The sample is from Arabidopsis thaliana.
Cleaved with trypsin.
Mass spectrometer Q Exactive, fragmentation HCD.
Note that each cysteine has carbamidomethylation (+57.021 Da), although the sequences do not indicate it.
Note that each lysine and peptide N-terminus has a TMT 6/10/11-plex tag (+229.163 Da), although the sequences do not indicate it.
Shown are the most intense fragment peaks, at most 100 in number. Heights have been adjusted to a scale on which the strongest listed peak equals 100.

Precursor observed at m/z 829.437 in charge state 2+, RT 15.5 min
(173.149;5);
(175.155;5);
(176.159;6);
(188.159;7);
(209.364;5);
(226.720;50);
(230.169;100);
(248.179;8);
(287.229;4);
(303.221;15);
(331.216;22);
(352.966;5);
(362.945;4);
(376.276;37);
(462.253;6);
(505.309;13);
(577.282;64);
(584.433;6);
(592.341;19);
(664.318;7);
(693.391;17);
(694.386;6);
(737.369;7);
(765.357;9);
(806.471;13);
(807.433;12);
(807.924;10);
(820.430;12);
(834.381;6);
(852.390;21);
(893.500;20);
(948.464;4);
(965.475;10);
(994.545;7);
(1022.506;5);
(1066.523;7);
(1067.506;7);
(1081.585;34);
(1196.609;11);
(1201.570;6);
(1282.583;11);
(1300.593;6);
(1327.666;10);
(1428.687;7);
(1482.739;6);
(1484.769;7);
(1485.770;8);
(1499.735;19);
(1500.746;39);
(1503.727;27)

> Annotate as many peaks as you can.
230.169 → tag ion
303.221 → a1+
331.216 → b1+
376.276 → y1+
462.253 → b2+
505.309 → y2+
577.282 → b3+
592.341 → y3+
664.318 → b4+
693.391 → y4+
694.386 → y4+ iso1
737.369 → a5+
765.357 → b5+
806.471 → y5+
820.430 → prec-H2O++
834.381 → b6-H2O+
852.390 → b6+
893.500 → y6+
965.475 → b7+
994.545 → y7+
1066.523 → b8+
1081.585 → y8+
1196.609 → y9+
1282.583 → b10+
1327.666 → y10+

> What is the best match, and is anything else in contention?
TMDSTSLTSEK
ID confidence: very strong, 99%
Runners-up: none in contention

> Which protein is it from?
Proteasome subunit alpha type-4-A (PAC1, O81148), residues 199 to 209.

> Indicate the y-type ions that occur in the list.
y1, y2, y3, y4, y5, y6, y7, y8, y9 and y10.

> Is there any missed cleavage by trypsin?
No.